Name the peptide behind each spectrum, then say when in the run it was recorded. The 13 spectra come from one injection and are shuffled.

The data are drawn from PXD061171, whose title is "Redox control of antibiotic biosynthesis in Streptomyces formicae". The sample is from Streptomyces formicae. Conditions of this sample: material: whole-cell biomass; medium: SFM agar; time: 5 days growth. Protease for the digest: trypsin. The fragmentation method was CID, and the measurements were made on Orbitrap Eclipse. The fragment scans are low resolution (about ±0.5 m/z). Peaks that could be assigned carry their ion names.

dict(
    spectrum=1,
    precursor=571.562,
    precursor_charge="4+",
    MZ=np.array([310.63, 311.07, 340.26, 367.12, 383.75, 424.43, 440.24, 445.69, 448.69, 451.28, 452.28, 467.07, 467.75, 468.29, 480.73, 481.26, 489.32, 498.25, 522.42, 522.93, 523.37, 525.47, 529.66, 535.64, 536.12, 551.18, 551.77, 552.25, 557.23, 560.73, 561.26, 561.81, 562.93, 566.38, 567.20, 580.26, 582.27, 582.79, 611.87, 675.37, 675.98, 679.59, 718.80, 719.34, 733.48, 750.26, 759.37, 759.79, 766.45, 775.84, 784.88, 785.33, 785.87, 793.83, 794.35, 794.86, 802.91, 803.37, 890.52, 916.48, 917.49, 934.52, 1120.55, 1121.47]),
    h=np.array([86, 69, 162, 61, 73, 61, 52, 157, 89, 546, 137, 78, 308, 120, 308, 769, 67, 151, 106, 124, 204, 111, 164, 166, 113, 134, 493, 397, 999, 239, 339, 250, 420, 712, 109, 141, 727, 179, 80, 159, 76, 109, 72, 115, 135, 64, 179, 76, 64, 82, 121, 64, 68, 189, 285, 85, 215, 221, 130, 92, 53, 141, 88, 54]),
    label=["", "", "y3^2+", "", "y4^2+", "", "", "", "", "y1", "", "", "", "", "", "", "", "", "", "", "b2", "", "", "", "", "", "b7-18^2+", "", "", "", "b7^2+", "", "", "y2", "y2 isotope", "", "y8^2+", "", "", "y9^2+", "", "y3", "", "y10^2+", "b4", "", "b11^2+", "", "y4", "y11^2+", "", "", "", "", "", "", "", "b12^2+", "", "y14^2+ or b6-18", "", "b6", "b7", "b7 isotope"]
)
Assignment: (tmtpro)-FAPLNSWPDNASLDK(tmtpro)
Confidence: 0.99
Recorded at 88.1 min

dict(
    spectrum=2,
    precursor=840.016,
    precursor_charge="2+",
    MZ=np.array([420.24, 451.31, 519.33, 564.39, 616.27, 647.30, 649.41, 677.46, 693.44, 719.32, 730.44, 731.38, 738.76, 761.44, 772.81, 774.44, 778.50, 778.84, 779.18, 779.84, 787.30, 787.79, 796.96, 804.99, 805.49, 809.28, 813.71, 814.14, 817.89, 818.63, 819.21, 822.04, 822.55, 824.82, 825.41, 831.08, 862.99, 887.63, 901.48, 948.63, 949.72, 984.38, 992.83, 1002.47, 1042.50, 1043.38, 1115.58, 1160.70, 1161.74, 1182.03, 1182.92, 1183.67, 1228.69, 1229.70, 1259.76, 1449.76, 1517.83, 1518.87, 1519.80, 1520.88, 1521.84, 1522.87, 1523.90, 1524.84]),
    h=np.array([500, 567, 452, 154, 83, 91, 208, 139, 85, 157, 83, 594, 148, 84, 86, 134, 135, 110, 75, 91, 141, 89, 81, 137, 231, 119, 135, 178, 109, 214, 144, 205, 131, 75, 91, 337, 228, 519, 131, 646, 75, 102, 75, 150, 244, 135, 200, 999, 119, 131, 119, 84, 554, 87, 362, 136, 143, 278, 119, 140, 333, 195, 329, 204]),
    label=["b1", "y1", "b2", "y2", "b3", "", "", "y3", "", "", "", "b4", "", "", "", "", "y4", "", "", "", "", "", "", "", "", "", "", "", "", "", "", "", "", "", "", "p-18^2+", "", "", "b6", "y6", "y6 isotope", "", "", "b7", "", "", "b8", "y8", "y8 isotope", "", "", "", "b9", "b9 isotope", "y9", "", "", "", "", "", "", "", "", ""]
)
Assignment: (tmtpro)-DVPDGLTLIK(tmtpro)
Confidence: 0.99
Recorded at 82.5 min

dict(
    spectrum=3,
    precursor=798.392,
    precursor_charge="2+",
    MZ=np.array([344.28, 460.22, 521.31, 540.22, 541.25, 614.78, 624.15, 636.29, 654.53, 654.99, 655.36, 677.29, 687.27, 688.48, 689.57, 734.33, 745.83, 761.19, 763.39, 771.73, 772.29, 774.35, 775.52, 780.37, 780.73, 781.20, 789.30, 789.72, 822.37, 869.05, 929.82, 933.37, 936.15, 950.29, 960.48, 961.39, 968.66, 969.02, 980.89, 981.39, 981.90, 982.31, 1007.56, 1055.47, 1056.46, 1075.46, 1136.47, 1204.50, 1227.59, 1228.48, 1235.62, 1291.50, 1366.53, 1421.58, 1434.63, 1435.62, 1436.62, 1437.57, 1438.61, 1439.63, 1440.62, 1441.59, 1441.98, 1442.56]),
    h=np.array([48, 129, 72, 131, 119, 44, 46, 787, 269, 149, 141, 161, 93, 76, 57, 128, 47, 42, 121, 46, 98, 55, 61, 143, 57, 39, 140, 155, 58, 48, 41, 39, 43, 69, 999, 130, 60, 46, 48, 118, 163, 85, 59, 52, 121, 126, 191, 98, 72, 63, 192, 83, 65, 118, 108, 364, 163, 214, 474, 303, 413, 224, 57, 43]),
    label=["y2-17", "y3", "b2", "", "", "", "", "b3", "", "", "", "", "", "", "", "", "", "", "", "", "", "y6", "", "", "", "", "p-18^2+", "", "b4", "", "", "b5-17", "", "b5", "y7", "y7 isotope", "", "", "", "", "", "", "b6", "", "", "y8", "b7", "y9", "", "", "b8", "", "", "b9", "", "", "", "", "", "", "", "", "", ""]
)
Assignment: (tmtpro)-SEDWQGEVWR
Confidence: 0.99
Recorded at 66.0 min

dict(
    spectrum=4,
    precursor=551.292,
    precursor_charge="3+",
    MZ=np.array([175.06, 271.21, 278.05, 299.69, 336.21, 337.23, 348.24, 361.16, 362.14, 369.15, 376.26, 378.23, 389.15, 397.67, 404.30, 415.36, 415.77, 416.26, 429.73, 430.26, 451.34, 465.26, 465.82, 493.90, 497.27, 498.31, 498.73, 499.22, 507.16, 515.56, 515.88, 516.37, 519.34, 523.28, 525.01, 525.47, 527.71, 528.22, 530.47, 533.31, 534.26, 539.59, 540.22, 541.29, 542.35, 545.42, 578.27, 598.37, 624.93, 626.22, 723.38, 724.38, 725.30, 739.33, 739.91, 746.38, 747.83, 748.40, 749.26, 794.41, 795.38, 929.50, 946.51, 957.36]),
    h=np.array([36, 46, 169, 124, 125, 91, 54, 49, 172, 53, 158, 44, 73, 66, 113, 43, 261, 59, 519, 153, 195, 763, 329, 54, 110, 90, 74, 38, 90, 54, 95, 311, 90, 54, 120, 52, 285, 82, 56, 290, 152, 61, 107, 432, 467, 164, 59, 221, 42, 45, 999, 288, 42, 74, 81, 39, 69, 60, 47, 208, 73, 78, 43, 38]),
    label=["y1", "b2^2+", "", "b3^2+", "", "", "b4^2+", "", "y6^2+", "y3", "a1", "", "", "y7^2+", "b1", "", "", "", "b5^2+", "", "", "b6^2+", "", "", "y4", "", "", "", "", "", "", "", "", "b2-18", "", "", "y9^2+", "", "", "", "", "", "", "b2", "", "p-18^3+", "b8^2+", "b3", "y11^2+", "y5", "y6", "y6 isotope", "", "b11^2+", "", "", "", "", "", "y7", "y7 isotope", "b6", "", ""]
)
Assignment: (tmtpro)-VHGPYAPEQGHR
Confidence: 0.99
Recorded at 37.8 min

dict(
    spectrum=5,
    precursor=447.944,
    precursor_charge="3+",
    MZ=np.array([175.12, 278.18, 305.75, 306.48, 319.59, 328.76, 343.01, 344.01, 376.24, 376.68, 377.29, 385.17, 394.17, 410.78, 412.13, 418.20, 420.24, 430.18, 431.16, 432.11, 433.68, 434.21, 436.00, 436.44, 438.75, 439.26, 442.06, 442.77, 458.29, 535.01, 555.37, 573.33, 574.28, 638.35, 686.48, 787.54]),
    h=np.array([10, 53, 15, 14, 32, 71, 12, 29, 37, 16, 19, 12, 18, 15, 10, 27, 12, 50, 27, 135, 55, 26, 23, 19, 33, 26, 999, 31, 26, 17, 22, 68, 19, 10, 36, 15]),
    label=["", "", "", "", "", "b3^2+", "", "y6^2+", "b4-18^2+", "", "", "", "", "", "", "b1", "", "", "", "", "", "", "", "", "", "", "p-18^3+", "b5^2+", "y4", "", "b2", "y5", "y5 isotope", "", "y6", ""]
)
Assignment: (tmtpro)-LHTLDALVR
Confidence: 0.99
Recorded at 71.6 min

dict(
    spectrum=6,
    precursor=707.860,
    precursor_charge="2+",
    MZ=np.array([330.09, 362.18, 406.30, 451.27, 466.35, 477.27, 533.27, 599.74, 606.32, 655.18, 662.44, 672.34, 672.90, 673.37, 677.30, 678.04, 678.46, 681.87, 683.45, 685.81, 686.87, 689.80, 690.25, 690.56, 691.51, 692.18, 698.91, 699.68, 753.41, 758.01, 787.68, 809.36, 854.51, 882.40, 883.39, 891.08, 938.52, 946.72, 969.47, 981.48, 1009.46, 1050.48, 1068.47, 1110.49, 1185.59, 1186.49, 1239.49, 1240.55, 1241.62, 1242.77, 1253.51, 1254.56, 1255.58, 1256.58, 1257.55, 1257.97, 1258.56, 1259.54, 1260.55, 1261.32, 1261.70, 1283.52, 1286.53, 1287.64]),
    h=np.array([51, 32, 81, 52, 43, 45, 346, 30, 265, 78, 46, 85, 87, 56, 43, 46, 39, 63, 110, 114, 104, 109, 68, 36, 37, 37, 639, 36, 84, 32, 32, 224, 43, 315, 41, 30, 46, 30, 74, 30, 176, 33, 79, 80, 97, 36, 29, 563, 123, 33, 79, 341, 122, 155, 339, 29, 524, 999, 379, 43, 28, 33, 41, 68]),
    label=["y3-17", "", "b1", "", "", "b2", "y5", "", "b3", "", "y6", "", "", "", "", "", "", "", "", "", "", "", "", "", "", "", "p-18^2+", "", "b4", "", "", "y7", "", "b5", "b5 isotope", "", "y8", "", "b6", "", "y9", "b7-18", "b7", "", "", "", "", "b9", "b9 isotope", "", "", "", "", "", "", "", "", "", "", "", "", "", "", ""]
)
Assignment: (tmtpro)-TAEFESVGDR
Confidence: 0.99
Recorded at 51.0 min

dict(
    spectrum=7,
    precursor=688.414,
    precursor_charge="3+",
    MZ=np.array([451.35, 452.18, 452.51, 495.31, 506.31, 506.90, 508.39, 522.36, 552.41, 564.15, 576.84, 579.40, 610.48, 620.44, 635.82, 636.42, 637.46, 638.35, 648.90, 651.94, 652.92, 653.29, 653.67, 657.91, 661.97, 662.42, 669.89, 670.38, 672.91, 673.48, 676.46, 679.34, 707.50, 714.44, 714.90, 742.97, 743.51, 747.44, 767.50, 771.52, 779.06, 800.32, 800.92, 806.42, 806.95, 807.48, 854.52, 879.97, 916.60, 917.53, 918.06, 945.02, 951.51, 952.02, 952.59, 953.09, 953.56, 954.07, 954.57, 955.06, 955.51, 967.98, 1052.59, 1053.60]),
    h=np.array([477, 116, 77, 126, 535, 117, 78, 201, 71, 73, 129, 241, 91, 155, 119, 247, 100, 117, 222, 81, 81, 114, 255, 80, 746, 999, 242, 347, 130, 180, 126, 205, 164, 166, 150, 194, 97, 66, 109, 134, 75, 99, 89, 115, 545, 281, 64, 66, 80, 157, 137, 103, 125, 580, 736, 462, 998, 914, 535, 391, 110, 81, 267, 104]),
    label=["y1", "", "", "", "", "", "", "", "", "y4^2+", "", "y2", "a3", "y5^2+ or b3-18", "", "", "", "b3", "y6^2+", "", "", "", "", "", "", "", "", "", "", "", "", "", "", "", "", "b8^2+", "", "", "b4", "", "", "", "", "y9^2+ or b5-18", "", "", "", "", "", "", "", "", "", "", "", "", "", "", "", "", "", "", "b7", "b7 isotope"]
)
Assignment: (tmtpro)-FSVEGIDK(tmtpro)QK(tmtpro)
Confidence: 0.99
Recorded at 68.4 min

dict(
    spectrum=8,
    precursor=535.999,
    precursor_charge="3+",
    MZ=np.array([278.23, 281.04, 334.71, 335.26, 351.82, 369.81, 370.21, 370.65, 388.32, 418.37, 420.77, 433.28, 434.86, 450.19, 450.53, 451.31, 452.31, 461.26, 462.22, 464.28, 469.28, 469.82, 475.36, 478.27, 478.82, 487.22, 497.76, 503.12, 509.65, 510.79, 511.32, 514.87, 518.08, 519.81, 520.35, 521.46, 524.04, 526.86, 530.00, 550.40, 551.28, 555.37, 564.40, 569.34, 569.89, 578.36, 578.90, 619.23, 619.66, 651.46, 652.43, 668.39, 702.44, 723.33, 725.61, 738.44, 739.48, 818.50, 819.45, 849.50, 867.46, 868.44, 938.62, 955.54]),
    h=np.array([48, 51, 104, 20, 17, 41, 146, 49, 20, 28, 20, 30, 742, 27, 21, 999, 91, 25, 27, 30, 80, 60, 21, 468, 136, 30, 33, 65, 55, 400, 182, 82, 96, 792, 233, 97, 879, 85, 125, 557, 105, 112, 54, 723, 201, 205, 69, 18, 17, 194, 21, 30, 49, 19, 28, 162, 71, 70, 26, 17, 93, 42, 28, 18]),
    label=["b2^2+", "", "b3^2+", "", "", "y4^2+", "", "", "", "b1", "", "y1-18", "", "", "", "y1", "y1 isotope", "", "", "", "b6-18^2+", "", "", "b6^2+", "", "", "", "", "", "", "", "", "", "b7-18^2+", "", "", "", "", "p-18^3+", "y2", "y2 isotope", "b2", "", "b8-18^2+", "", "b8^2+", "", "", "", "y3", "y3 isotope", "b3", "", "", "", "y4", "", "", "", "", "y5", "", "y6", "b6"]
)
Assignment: (tmtpro)-LHLAESTVK(tmtpro)
Confidence: 0.99
Recorded at 60.6 min

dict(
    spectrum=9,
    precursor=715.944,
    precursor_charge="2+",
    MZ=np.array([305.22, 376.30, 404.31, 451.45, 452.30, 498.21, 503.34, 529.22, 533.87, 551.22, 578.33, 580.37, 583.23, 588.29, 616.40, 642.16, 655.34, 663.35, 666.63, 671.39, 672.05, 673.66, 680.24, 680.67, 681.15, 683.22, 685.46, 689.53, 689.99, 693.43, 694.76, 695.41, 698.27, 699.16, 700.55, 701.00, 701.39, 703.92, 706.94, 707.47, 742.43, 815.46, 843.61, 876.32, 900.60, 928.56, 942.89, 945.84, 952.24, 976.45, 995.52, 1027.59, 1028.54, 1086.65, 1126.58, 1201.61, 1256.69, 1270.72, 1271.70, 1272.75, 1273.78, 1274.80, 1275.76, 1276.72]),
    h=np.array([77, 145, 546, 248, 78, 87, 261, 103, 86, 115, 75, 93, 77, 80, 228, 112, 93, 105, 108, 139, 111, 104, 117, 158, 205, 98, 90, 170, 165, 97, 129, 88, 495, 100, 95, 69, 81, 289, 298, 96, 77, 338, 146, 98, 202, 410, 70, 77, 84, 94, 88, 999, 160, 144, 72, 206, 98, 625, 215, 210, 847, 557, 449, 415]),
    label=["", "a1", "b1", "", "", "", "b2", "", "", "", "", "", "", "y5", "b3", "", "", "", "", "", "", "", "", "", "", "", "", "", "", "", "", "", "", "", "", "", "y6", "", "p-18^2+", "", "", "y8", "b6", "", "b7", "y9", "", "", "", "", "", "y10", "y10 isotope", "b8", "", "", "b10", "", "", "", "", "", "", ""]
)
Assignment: (tmtpro)-VVLGGIGWVAR
Confidence: 0.99
Recorded at 88.3 min

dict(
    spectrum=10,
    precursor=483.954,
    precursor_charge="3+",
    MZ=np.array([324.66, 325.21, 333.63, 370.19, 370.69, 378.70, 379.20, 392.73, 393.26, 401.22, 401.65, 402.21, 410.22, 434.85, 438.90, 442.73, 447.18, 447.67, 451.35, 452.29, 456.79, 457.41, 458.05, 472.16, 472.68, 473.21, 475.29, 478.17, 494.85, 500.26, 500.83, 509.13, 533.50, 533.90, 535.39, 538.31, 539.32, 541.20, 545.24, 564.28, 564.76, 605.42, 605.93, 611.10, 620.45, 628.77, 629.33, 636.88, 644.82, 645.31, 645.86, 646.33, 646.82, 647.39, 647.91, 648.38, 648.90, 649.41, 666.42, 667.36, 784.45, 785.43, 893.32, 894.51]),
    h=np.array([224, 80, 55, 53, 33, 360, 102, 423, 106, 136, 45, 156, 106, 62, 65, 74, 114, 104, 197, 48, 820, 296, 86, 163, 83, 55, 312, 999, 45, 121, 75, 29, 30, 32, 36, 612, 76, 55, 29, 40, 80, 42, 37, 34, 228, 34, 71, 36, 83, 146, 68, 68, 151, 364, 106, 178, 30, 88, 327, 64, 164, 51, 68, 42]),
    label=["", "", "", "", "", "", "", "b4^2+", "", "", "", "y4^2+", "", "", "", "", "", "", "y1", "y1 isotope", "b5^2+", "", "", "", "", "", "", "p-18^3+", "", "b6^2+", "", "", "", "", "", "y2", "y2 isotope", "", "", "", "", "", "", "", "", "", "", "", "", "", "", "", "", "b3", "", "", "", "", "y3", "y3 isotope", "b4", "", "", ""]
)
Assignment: (tmtpro)-VGWHQSK(tmtpro)
Confidence: 0.99
Recorded at 49.4 min

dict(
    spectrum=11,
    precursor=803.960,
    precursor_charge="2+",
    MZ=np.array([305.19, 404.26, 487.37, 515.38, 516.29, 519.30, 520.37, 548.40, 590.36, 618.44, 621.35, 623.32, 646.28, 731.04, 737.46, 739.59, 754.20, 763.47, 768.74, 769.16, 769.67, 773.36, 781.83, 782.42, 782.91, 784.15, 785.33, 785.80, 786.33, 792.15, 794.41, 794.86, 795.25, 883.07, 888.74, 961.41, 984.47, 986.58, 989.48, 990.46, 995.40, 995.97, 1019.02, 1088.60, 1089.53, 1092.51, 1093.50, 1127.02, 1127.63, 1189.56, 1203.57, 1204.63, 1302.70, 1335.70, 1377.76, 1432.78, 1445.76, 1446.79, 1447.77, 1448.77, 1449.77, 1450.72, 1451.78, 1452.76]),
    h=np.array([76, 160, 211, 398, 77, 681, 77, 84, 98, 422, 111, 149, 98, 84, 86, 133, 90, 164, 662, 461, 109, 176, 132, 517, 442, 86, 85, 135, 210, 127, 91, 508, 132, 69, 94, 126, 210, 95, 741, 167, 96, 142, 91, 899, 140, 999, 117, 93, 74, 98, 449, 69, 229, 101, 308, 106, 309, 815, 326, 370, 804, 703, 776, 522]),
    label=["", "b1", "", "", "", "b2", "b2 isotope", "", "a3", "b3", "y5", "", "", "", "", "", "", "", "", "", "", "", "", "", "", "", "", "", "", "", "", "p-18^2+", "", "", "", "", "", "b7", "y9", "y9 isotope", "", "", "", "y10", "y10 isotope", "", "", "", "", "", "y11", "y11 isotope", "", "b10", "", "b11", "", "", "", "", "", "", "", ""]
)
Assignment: (tmtpro)-VDVPSAISVYPR
Confidence: 0.99
Recorded at 74.4 min

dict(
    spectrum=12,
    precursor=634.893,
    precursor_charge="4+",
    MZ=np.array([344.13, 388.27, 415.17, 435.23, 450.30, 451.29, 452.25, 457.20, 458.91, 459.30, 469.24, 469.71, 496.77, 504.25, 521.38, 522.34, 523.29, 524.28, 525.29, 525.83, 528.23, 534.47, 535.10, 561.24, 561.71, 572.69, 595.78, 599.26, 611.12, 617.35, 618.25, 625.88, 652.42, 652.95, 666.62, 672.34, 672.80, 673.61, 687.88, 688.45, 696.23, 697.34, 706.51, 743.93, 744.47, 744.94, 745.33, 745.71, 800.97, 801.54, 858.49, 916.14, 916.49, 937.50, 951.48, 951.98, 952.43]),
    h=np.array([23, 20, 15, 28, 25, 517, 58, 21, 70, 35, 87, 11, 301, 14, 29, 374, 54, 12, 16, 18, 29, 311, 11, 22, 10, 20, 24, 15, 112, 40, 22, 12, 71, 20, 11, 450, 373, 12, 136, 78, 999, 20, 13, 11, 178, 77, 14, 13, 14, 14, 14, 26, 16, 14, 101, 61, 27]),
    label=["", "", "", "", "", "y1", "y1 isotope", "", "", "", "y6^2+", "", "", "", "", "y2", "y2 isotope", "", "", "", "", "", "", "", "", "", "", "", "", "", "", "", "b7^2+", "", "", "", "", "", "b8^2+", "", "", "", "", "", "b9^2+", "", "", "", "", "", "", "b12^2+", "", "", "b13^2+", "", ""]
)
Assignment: (tmtpro)-GK(tmtpro)APDLLALLDDALAK(tmtpro)
Confidence: 0.99
Recorded at 107.6 min

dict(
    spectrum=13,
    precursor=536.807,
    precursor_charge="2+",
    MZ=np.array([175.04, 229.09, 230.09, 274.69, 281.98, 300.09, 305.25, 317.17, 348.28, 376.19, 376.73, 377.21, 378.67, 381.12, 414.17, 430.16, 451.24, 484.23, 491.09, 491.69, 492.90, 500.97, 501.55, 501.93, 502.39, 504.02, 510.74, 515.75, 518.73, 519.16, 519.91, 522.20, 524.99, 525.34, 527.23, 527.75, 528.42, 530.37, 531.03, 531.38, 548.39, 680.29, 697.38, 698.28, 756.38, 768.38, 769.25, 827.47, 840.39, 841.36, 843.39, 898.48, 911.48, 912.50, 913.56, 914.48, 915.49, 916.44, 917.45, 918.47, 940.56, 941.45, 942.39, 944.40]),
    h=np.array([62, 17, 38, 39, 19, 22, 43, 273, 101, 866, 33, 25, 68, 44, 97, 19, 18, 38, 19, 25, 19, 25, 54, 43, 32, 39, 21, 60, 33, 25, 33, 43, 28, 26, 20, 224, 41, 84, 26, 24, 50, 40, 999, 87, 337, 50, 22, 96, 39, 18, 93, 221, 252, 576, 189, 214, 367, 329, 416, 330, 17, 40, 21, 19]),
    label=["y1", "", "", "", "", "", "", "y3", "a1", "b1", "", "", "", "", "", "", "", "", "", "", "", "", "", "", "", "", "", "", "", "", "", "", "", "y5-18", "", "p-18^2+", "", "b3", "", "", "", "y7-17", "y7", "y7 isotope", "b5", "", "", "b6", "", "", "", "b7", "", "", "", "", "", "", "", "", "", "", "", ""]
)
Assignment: (tmtpro)-APGPEAAR
Confidence: 0.98
Recorded at 33.5 min